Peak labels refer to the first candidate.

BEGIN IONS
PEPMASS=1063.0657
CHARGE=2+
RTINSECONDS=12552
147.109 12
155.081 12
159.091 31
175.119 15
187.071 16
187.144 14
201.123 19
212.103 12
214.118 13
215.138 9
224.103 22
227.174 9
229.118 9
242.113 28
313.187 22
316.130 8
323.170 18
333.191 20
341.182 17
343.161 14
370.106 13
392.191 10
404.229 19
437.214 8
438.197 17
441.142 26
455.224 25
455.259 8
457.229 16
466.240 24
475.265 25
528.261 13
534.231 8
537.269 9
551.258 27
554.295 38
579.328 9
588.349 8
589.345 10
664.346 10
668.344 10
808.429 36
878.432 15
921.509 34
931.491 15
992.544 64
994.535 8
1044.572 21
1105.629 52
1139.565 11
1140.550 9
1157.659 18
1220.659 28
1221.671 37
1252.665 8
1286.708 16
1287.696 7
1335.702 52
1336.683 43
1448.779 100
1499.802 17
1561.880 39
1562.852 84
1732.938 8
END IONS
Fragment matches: y1 +R 175.119, y4 +SFG 466.240, y5 +I 579.328, y7 +TQ 808.429, y8 +L 921.509, y9 +A 992.544, y10 +I 1105.629, y11 +D 1220.659, y12 +D 1335.702, y12^2 668.344, y13 +L 1448.779, y14 +L 1561.880, y17-NH3^2 931.491, LLDD internal 457.229, y11 13C 1221.671
Putative peptide: ASSFGILLDDIALTQISFGR at M+1 (0.60) or EGVPGSVNVELLDDIIAAWK (0.30)
Observed mass: 2124.117 Da (M+1 peak)

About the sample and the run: The sample was prepared from Schistosoma mansoni. Conditions of this sample: material: male head; time: adult, 45 days after mouse infection; sex: male. Proteolytic enzyme: trypsin.